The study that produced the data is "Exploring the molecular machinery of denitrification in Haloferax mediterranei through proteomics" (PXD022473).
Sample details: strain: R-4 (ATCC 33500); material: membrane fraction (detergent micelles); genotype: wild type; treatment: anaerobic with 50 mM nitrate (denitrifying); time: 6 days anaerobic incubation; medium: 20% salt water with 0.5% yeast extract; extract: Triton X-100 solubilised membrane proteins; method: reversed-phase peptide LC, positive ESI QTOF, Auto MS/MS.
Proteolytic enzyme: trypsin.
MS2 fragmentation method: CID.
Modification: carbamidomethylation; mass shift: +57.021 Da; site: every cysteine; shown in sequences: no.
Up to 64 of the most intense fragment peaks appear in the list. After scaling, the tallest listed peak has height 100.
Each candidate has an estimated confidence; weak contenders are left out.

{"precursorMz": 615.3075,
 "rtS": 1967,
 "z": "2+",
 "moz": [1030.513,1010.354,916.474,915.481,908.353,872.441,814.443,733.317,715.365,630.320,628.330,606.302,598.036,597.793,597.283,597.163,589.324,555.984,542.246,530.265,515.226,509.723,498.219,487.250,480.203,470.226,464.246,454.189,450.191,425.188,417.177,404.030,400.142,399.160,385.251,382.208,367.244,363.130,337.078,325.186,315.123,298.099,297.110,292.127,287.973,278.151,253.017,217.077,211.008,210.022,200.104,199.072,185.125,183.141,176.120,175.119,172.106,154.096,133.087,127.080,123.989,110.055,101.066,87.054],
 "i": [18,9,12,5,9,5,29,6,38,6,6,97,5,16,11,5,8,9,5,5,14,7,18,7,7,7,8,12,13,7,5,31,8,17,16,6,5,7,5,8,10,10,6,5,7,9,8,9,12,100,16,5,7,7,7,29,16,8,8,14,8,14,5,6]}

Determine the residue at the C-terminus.
Arginine (R).

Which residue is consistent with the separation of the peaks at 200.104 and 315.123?
The residue mass of aspartate (D) is 115.027, which matches the gap of 115.019.

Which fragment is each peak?
y1 +R at 175.119, y3 +PL at 385.251, y5 +EN at 628.330, y6 +S at 715.365, y7 +V at 814.443, y8 +T at 915.481, y9 +D at 1030.513, b2 +QA at 200.104, b3 +D at 315.123, y3-H2O at 367.244, b3-NH3 at 298.099, b5-NH3 at 498.219, a2 at 172.106, precursor-H2O²⁺ at 606.302, internal-NPL at 325.186, imm N at 87.054

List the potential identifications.
QADTVSENPLR (prob. 0.99)

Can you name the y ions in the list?
y1, y3, y5, y6, y7, y8 and y9.